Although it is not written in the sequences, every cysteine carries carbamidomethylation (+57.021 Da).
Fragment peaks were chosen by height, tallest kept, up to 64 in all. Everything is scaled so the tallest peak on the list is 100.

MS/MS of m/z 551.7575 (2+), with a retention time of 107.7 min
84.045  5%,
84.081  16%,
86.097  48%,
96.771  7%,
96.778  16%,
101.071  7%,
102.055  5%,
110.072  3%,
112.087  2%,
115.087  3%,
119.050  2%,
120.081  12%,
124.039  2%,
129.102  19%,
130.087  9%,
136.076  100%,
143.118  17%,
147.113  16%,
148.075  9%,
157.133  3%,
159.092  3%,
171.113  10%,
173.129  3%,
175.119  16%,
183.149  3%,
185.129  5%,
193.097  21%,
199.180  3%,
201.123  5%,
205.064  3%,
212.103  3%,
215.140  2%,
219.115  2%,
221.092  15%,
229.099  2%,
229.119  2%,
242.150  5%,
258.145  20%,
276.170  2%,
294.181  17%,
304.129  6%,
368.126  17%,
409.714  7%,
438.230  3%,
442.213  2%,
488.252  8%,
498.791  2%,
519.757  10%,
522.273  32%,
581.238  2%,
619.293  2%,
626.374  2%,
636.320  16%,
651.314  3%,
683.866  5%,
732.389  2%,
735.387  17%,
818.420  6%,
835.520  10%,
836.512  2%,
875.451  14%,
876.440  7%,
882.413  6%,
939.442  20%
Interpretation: YGM(ox)VNPMFK
Estimated confidence: confident, 99%
Next best: none close
PTMs: oxidation on M3 | Calculated mass: 1101.4987 Da | Precursor mass error: +1.6 ppm | Backbone bonds with an ion: 7 of 8 | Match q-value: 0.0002 | Residues the ladder does not order: P6-M7
Explained peaks: {"84.081": "immonium K-NH3", "120.081": "immonium F", "129.102": "y1-H2O", "130.087": "y1-NH3", "136.076": "immonium Y", "147.113": "y1", "193.097": "a2", "205.064": "internal-GM(ox)", "212.103": "internal-NP", "221.092": "b2", "229.099": "internal-PM", "276.170": "y2-H2O", "294.181": "y2", "304.129": "b3-CH4SO", "368.126": "b3", "442.213": "internal-VNPM", "519.757": "prec-CH4SO(2+)", "522.273": "y4", "581.238": "b5", "619.293": "y5-NH3", "636.320": "y5", "735.387": "y6", "818.420": "y7-CH4SO", "882.413": "y7", "939.442": "y8"}

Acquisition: Protease used: trypsin. Precursors were fragmented using HCD; instrument: Q Exactive.